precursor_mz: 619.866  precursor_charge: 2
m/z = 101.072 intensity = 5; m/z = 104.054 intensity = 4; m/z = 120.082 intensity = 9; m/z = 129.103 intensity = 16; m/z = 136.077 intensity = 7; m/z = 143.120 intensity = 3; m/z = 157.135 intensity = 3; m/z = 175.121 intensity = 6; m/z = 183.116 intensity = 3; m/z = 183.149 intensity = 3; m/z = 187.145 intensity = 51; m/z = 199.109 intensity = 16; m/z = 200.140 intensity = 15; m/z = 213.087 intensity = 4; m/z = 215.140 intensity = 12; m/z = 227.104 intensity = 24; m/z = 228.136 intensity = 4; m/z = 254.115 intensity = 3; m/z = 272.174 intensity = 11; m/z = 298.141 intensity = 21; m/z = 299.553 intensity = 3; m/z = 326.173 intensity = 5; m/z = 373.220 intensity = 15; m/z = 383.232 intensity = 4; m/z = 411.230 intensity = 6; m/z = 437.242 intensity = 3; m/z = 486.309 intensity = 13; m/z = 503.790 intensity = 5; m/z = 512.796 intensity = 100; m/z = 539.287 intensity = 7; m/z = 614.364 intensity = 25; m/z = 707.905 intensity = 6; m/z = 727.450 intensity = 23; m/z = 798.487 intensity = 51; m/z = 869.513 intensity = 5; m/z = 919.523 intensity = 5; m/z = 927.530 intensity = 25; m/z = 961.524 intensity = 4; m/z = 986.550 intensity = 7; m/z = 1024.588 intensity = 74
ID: TLPEALQITPR 0.99
Modified residues: none; Chemical formula: C55H95N15O17; Explained intensity: 80%; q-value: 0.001
Annotation: imm Q = 101.072, y(1) = 175.121, a(2) = 187.145, int(TP) = 199.109, b(2) = 215.140, int(PE) = 227.104, y(2) = 272.174, int(PEA) = 298.141, y(3) = 373.220, y(4) = 486.309, y(9)-H2O 2+ = 503.790, y(9) 2+ = 512.796, int(PEALQ) = 539.287, y(5) = 614.364, y(6) = 727.450, y(7) = 798.487, y(8) = 927.530, y(9) = 1024.588

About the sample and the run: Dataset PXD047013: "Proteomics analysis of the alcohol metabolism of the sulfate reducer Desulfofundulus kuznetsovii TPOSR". The biological source of the sample is Desulfofundulus sp. TPOSR. Sample conditions: strain: TPOSR (DSM 110707); genome: GCF_011393055.1; material: cells; treatment: methanol (20 mM) as electron donor; time: mid-exponential phase. The peptides come from proteins digested with trypsin. Spectra from Orbitrap Exploris 480, fragmentation method HCD.